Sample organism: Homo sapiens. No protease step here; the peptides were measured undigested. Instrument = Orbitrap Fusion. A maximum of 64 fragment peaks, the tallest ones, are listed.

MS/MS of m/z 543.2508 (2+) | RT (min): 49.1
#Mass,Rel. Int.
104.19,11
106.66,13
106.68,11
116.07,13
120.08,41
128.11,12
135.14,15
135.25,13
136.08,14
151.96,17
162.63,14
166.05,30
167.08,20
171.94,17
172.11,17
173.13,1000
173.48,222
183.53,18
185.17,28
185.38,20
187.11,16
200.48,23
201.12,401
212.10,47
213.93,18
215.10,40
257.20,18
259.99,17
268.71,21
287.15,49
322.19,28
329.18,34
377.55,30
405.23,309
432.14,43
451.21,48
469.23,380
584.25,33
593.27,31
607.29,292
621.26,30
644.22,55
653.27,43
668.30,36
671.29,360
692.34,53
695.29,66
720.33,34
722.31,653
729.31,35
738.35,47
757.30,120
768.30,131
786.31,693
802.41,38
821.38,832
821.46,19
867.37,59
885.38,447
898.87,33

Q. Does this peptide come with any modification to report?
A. Yes, the peptide bears oxidation on M9.

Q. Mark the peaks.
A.
- 166.05: y1 +M[Oxidation]
- 469.23: y3 +FR
- 584.25: y4 +D
- 671.29: y5 +S
- 786.31: y6 +D
- 885.38: y7 +V
- 201.12: b2 +SL
- 405.23: y3-CH4SO
- 451.21: y3-H2O
- 607.29: y5-CH4SO
- 653.27: y5-H2O
- 722.31: y6-CH4SO
- 768.30: y6-H2O
- 821.38: y7-CH4SO
- 867.37: y7-H2O
- 173.13: a2
- 187.11: int. VD-CO
- 215.10: int. VD
- 120.08: immonium F

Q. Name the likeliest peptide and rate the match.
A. SLVDSDFRM[Oxidation]
ID confidence: secure, 99%
Alternative assignments: nothing close